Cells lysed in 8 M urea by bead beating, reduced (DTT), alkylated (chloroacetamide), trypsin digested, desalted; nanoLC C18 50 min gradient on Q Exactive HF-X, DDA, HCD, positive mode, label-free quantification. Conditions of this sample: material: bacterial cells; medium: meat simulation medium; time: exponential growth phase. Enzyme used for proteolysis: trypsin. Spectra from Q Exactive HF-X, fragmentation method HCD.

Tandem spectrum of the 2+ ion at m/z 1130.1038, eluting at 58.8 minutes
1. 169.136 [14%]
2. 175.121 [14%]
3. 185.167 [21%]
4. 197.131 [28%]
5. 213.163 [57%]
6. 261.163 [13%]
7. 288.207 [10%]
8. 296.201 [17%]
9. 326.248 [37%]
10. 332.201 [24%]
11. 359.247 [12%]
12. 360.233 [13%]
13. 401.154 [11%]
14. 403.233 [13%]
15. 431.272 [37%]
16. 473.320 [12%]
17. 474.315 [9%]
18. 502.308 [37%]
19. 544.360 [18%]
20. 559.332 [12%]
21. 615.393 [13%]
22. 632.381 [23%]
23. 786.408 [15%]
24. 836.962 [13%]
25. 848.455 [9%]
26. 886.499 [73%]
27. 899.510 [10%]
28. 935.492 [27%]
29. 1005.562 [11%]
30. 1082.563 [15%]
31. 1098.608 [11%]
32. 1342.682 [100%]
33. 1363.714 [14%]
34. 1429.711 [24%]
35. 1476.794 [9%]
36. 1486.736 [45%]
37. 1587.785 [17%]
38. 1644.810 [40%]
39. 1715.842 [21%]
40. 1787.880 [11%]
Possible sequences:
- IVIFAAGTGSPYFSTDTTAALR [high]
Mods: none
Chemical formula: C103H159N25O32
Calculated mass: 2258.1583 Da
Precursor error: +15.4 ppm
Bond coverage: 16 of 21
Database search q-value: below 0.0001
Order not shown by the fragments: I1-V2, P11-Y12, T15-D16, T17-A19
Peak labels:
1. 169.136 [14%] = ?
2. 175.121 [14%] = y1
3. 185.167 [21%] = a2
4. 197.131 [28%] = ?
5. 213.163 [57%] = b2
6. 261.163 [13%] = int(IF)
7. 288.207 [10%] = y2
8. 296.201 [17%] = ?
9. 326.248 [37%] = b3
10. 332.201 [24%] = int(IFA)
11. 359.247 [12%] = y3
12. 360.233 [13%] = int(VIF)
13. 401.154 [11%] = ?
14. 403.233 [13%] = ?
15. 431.272 [37%] = int(VIFA)
16. 473.320 [12%] = b4
17. 474.315 [9%] = ?
18. 502.308 [37%] = ?
19. 544.360 [18%] = b5
20. 559.332 [12%] = ?
21. 615.393 [13%] = b6
22. 632.381 [23%] = y6
23. 786.408 [15%] = ?
24. 836.962 [13%] = ?
25. 848.455 [9%] = y8
26. 886.499 [73%] = ?
27. 899.510 [10%] = b10-H2O
28. 935.492 [27%] = y9
29. 1005.562 [11%] = ?
30. 1082.563 [15%] = y10
31. 1098.608 [11%] = ?
32. 1342.682 [100%] = y12
33. 1363.714 [14%] = ?
34. 1429.711 [24%] = y13
35. 1476.794 [9%] = ?
36. 1486.736 [45%] = y14
37. 1587.785 [17%] = y15
38. 1644.810 [40%] = y16
39. 1715.842 [21%] = y17
40. 1787.880 [11%] = ?